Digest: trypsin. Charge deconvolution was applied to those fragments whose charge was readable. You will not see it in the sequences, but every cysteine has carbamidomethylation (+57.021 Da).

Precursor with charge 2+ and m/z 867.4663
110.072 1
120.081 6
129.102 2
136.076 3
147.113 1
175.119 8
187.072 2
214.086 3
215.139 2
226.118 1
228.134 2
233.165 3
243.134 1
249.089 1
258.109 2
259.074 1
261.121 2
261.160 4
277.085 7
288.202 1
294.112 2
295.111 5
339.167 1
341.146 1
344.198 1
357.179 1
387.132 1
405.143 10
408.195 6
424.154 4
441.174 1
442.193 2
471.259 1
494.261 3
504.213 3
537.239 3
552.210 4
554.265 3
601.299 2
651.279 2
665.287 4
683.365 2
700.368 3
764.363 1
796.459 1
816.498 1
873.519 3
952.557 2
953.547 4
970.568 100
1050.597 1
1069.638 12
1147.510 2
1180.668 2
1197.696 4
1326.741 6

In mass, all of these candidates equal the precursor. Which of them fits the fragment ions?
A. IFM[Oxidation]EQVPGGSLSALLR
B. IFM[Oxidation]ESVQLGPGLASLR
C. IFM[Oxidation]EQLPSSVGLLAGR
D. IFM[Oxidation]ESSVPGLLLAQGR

The answer is A.

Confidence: 99%
Fragment ions:
120.08 → Imm-F
175.12 → y1
228.13 → internal QV
233.17 → a2
249.09 → internal M[Oxidation]E-CO
258.11 → internal EQ
259.07 → internal M[Oxidation]E-H2O
261.16 → b2
277.09 → internal M[Oxidation]E
288.20 → y2
295.11 → internal FM[Oxidation]
339.17 → internal EQV-H2O
344.20 → b3-CH4SO
357.18 → internal EQV
387.13 → internal M[Oxidation]EQ-H2O
405.14 → internal M[Oxidation]EQ
408.20 → b3
424.15 → internal FM[Oxidation]E
504.21 → internal M[Oxidation]EQV
537.24 → b4
552.21 → internal FM[Oxidation]EQ
601.30 → b5-CH4SO
700.37 → b6-CH4SO
764.36 → b6
816.50 → y8
873.52 → y9
952.56 → y10-H2O
953.55 → y10-NH3
970.57 → y10
1069.64 → y11
1180.67 → y12-NH3
1197.70 → y12
1326.74 → y13